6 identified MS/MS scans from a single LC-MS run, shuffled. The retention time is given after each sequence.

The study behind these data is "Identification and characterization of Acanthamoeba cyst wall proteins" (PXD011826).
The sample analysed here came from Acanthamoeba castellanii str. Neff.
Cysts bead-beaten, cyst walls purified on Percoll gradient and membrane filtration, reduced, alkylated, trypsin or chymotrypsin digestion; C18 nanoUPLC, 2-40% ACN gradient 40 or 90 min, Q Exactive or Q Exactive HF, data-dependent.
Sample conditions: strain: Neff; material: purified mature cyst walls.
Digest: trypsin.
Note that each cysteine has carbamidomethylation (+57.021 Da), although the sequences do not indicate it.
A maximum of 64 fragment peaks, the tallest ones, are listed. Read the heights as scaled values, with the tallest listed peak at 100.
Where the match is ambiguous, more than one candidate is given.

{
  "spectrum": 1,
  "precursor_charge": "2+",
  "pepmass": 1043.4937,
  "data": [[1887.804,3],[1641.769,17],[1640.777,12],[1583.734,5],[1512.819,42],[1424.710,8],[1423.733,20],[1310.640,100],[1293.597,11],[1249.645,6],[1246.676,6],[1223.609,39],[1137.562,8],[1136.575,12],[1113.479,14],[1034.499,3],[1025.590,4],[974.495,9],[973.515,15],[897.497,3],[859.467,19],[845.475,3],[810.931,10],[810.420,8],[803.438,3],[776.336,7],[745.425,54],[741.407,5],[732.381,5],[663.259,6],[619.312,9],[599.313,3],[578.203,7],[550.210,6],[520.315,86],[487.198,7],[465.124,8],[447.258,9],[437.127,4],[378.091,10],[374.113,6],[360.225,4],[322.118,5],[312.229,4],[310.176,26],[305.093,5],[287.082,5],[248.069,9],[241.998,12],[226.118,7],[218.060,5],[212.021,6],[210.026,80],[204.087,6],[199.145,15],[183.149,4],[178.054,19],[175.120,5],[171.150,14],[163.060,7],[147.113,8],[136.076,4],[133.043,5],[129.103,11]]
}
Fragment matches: 1310.640 [y11]; 520.315 [y4]; 745.425 [y6]; 1223.609 [y10]; 310.176 [y2]; 1423.733 [y12]; 859.467 [y7]; 1641.769 [y14+i]; 199.145 [b2]; 973.515 [y8]; 171.150 [a2]; 1113.479 [b10]; 1136.575 [y9]; 1640.777 [y14]; 129.103 [y1-18]; 1293.597 [y11-17]; 378.091 [CGC internal]; 248.069 [SC internal]; 465.124 [SCGC internal]; 147.113 [y1]; 226.118 [PQ internal]; 776.336 [b7]; 663.259 [b6]; 287.082 [SCG-18 internal]; 218.060 [CG internal]; 133.043 [immonium C(cam)]; 305.093 [SCG internal]; 136.076 [immonium Y]; 1034.499 [parent-18(2+)]
Top candidate: VVSCGCISSYNNPQPIYK (secure)
RT: 22.9 min

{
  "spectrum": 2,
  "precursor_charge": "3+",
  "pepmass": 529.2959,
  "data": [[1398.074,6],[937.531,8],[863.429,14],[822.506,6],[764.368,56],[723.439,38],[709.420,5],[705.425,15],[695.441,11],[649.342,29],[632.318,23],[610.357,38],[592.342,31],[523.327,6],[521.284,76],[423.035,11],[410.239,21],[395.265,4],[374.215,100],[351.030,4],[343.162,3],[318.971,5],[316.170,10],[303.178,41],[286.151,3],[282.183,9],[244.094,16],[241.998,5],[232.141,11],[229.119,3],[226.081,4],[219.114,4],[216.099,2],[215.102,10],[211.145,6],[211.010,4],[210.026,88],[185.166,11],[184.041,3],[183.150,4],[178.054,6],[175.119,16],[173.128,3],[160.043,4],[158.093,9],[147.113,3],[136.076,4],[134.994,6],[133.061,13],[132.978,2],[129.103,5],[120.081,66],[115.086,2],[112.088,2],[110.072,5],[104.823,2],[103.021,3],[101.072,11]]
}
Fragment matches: 374.215 [y4]; 521.284 [y5]; 120.081 [immonium F]; 764.368 [y7]; 303.178 [y3]; 723.439 [b7]; 610.357 [b6]; 592.342 [b6-18]; 649.342 [y6]; 632.318 [y6-17]; 410.239 [PLAQ internal]; 175.119 [y1]; 244.094 [DQ internal]; 705.425 [b7-18]; 863.429 [y8]; 101.072 [immonium Q]; 695.441 [a7]; 232.141 [y2]; 215.102 [VD internal]; 158.093 [y1-17]; 282.183 [PLA internal]; 937.531 [b9]; 822.506 [b8]; 211.145 [b2]; 523.327 [b5]; 183.150 [a2]; 219.114 [FA internal]; 395.265 [b4]; 343.162 [VDQ internal]; 286.151 [y3-17]; 112.088 [immonium R-17]; 216.099 [QS internal]
Top candidate: IPLAQSLVDQFAAGR (secure)
RT: 36.0 min

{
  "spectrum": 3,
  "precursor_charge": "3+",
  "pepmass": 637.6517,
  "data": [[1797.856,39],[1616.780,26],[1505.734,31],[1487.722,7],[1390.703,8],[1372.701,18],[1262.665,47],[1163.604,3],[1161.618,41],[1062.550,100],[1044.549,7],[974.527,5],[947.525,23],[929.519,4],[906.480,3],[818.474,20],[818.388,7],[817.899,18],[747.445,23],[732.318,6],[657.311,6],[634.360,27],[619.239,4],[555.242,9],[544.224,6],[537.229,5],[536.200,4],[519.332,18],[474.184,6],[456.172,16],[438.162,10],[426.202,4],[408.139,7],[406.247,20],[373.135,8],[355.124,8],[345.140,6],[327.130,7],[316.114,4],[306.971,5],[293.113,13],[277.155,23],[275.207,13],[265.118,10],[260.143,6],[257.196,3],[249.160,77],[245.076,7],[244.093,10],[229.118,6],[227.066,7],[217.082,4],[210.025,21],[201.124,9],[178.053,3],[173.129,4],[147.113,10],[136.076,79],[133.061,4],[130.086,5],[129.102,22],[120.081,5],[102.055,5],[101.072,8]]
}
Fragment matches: 1062.550 [y9]; 136.076 [immonium Y]; 249.160 [a2]; 1262.665 [y11]; 1161.618 [y10]; 1797.856 [y15]; 634.360 [y5]; 1616.780 [y14-18]; 947.525 [y8]; 747.445 [y6]; 277.155 [b2]; 129.102 [y1-18]; 406.247 [y3]; 818.474 [y7]; 1372.701 [y12-18]; 817.899 [y14(2+)]; 519.332 [y4]; 275.207 [y2]; 293.113 [YE internal]; 265.118 [YE-28 internal]; 147.113 [y1]; 244.093 [DQ internal]; 201.124 [TV internal]; 355.124 [EDQ-18 internal]; 373.135 [EDQ internal]; 101.072 [immonium Q]; 327.130 [DQT-18 internal]; 408.139 [YED internal]; 245.076 [ED internal]; 1044.549 [y9-18]; 227.066 [ED-18 internal]; 260.143 [MK internal]; 229.118 [LD internal]; 474.184 [EDQT internal]; 732.318 [b6-18]; 345.140 [DQT internal]; 130.086 [y1-17]; 102.055 [immonium E]; 929.519 [y8-18]; 173.129 [TV-28 internal]; 536.200 [YEDQ internal]; 316.114 [DEA internal]; 217.082 [ED-28 internal]; 257.196 [y2-18]
Top candidate: IYEDQTVDEALDIMKK (secure)
RT: 30.5 min

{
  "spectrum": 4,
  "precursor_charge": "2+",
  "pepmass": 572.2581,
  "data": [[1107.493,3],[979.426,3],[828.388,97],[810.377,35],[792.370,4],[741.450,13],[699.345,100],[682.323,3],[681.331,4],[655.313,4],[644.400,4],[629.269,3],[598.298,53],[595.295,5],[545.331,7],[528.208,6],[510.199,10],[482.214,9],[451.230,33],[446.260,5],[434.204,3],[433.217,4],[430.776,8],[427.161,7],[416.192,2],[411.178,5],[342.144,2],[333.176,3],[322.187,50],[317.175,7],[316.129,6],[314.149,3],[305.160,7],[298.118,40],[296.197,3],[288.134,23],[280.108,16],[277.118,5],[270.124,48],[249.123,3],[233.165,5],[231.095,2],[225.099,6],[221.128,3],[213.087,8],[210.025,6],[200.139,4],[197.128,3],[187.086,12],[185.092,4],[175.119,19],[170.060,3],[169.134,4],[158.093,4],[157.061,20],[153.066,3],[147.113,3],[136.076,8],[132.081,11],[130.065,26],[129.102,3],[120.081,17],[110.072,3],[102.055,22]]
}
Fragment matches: 699.345 [y5]; 828.388 [y6]; 598.298 [y4]; 322.187 [y2]; 298.118 [b2-18]; 810.377 [y6-18]; 451.230 [y3]; 288.134 [a2]; 102.055 [a1]; 175.119 [y1]; 120.081 [immonium F]; 213.087 [ET-18 internal]; 305.160 [y2-17]; 427.161 [b3-18]; 316.129 [b2]; 528.208 [b4-18]; 277.118 [FE internal]; 433.217 [y3-18]; 158.093 [y1-17]; 681.331 [y5-18]; 221.128 [TF-28 internal]; 249.123 [TF internal]; 682.323 [y5-17]; 434.204 [y3-17]; 231.095 [ET internal]
Top candidate: EWETFEFR (secure)
RT: 29.8 min

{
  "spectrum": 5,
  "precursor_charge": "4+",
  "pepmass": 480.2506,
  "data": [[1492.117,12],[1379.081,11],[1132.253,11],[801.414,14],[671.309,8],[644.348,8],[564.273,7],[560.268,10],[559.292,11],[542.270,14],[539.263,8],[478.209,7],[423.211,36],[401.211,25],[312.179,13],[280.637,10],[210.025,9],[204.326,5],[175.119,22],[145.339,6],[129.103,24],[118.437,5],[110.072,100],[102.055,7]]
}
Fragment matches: 110.072 [immonium H]; 423.211 [b3]; 401.211 [b6(2+)]; 175.119 [y1]; 542.270 [y4]; 801.414 [b6]; 312.179 [y2]; 559.292 [y9(2+)]; 560.268 [b4]; 280.637 [b4(2+)]; 671.309 [y5]; 102.055 [immonium E]
Top candidate: REHHIQPIVHETEHR (secure)
RT: 13.0 min

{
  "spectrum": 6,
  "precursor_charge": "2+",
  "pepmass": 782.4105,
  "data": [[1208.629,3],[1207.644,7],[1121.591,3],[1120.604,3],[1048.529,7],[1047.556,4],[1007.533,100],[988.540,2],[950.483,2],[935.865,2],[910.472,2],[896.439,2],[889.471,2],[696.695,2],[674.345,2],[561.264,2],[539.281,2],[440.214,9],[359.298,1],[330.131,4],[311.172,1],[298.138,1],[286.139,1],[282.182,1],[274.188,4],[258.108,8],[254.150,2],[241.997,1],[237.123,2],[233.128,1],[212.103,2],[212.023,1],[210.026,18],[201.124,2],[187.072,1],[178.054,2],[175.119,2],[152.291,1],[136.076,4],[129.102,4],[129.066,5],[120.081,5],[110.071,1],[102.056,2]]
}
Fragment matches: 1007.533 [y9]; 258.108 [b3]; 1207.644 [y11]; 120.081 [immonium F]; 129.066 [b2]; 1120.604 [y10]; 910.472 [y8]; 539.281 [b6-18]; 175.119 [y1]; 102.056 [immonium E]; 201.124 [SI internal]; 187.072 [GE internal]; 286.139 [GEV internal]
Top candidate: AGEVSIPFAAELFGR (secure)
RT: 39.2 min